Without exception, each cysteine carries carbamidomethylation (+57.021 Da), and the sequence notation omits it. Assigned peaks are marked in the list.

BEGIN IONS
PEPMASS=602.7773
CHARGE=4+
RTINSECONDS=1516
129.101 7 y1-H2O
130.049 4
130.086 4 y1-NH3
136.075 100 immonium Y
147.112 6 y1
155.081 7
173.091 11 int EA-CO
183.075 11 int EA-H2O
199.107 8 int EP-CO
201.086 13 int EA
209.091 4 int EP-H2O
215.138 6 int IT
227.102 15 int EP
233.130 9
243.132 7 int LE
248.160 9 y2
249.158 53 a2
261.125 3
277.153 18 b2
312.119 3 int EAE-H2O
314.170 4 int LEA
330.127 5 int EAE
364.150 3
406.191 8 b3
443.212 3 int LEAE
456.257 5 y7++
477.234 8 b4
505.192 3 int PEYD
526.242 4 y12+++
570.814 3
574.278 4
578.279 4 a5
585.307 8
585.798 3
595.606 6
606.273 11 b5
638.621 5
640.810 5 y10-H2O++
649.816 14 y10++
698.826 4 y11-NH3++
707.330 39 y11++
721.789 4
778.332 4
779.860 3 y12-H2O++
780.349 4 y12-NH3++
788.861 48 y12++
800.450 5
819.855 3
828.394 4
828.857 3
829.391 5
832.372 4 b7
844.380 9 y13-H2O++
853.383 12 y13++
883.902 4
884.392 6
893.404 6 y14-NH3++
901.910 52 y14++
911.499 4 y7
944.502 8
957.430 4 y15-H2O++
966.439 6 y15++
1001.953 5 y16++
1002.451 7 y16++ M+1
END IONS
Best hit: YLEAEPEYDEEEHREQITK (prob. 99%)
Modified residues: none; Elemental formula: C104H154N26O40; Calculated monoisotopic mass: 2407.0816 Da; Bond coverage: 11 of 18; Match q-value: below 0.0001; From protein: Vitellogenin-6 (vit-6, P18948); Organism: Caenorhabditis elegans; Order taken from the database: Y1-L2, H13-I17

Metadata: The sample was sourced from Caenorhabditis elegans. Experimental condition: material: embryos; treatment: heat stress (26 °C); extract: GFP-Trap immunoprecipitation. Protease: trypsin. Fragmentation by HCD; spectra measured on Orbitrap Exploris 480.